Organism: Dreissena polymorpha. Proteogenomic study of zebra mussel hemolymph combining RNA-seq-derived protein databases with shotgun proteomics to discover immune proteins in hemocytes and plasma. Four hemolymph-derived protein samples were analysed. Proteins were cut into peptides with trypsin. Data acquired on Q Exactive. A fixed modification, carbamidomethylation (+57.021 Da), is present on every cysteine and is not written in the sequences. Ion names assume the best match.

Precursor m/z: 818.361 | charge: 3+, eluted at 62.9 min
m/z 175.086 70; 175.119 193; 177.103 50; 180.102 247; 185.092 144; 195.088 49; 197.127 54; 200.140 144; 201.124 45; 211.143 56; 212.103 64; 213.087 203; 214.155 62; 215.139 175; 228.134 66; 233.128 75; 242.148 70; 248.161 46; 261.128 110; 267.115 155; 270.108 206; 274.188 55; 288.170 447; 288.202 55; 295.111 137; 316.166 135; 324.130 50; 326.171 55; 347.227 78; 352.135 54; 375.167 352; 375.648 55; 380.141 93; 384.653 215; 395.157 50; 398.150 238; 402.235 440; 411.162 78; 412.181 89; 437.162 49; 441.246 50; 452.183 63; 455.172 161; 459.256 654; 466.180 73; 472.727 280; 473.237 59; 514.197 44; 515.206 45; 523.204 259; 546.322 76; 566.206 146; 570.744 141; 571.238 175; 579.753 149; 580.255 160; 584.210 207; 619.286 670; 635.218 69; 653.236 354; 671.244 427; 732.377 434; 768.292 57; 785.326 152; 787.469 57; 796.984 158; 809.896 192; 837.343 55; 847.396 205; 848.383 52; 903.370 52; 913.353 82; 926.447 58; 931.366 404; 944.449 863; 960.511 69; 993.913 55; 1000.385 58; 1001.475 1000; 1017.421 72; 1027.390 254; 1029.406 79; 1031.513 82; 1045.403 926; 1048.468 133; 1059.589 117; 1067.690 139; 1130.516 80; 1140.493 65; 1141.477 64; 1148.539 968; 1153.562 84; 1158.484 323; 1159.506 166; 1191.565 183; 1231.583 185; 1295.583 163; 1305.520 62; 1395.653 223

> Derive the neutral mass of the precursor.
2452.061 Da, where the mass equals 3 times (m/z − 1.00728).

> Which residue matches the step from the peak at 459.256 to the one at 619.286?
Delta = 160.030; match: cysteine (C) with carbamidomethylation (residue mass 160.031).

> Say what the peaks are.
- 248.16: y2 +TK
- 402.24: y4 +PG
- 459.26: y5 +G
- 619.29: y6 +C
- 732.38: y7 +I
- 847.40: y8 +D
- 944.45: y9 +P
- 472.73: y9(2+)
- 1001.48: y10 +G
- 1148.54: y11 +F
- 1295.58: y12 +M[+15.9949]
- 398.15: b3 +EMH
- 455.17: b4 +G
- 584.21: b5 +E
- 671.24: b6 +S
- 768.29: b7 +P
- 384.65: b7(2+)
- 931.37: b8 +Y
- 466.18: b8(2+)
- 1045.40: b9 +N
- 523.20: b9(2+)
- 1158.48: b10 +I
- 579.75: b10(2+)
- 1305.52: b11 +M[+15.9949]
- 441.25: y5-H2O
- 926.45: y9-H2O
- 1130.52: y11-H2O
- 1231.58: y12-CH4SO
- 380.14: b3-H2O
- 437.16: b4-H2O
- 566.21: b5-H2O
- 653.24: b6-H2O
- 375.65: b7-H2O(2+)
- 913.35: b8-H2O
- 1027.39: b9-H2O
- 514.20: b9-H2O(2+)
- 1140.49: b10-H2O
- 1141.48: b10-NH3
- 570.74: b10-H2O(2+)
- 571.24: b10-NH3(2+)
- 1017.42: b18-H2O(2+)
- 903.37: a8
- 185.09: SP internal
- 195.09: HG internal
- 200.14: NI-CO internal
- 212.10: GPG internal
- 213.09: PD internal
- 228.13: NI internal
- 261.13: IM[+15.9949] internal
- 267.12: M[+15.9949]F-CO internal
- 270.11: GPD internal
- 295.11: M[+15.9949]F internal
- 324.13: HGE internal
- 326.17: PDI internal
- 375.17: PYN internal
- 411.16: HGES internal
- 580.26: b10(2+) M+1

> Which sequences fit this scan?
{"EMHGESPYNIM[+15.9949]FGPDICGPGTK": "99%"}

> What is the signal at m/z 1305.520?
That's b11 at m/z 1305.520, in other words the first 11 residues (EMHGESPYNIM), charge 1+.

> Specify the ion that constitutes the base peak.
For m/z 1001.475, the assignment is y10: the last 10 residues (GPDICGPGTK), charge 1+.

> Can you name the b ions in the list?
b3, b4, b5, b6, b7, b8, b9, b10 and b11.

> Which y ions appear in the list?
y2, y4, y5, y6, y7, y8, y9, y10, y11 and y12.